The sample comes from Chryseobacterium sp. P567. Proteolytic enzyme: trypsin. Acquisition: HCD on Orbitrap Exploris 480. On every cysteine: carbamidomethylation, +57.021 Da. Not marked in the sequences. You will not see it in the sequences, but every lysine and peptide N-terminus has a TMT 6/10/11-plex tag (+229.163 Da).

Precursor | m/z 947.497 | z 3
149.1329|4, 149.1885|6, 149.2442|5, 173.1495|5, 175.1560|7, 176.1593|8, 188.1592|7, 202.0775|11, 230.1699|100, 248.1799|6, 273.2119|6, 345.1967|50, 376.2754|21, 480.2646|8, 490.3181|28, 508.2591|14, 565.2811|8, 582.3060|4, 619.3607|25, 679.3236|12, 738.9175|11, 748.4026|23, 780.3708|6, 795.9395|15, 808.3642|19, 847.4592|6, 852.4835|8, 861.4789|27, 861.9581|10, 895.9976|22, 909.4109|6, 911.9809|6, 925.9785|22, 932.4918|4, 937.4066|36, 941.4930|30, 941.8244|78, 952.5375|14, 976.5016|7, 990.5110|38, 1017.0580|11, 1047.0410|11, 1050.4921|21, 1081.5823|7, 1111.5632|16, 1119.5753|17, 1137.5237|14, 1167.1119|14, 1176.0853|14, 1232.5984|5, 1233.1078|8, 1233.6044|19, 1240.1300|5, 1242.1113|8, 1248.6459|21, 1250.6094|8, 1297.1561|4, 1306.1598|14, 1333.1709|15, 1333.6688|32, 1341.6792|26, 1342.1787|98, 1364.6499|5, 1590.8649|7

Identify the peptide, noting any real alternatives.
DYGNEEISINKEELEENK
Conf.: near certain

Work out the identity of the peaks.
y1 +K	376.2754
y2 +N	490.3181
y3 +E	619.3607
y4 +E	748.4026
y5 +L	861.4789
y7 +EE	1119.5753
y8++ +K	738.9175
y9 +N	1590.8649
y9++	795.9395
y10++ +I	852.4835
y11++ +S	895.9976
y12++ +I	952.5375
y13++ +E	1017.0580
y14++ +E	1081.5823
y16++ +GN	1167.1119
y17++ +Y	1248.6459
b1 +D	345.1967
b2 +Y	508.2591
b3 +G	565.2811
b4 +N	679.3236
b5 +E	808.3642
b6 +E	937.4066
b7 +I	1050.4921
b8 +S	1137.5237
b9 +I	1250.6094
b10 +N	1364.6499
b12++ +KE	925.9785
b14++ +EL	1047.0410
b15++ +E	1111.5632
b16++ +E	1176.0853
b17++ +N	1233.1078
y17-NH3++	1240.1300
b9-H2O	1232.5984
a2	480.2646
a5	780.3708
a6	909.4109
prec-H2O+++	941.4930
prec-NH3+++	941.8244
tag ion	230.1699
b17++ isotope	1233.6044

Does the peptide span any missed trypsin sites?
Yes: after K11 (1 in all).

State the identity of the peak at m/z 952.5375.
m/z 952.5375 is identified as y12++, representing the last 12 residues (ISINKEELEENK), charge 2+.

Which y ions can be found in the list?
y1, y2, y3, y4, y5, y7, y8, y9, y10, y11, y12, y13, y14, y16 and y17.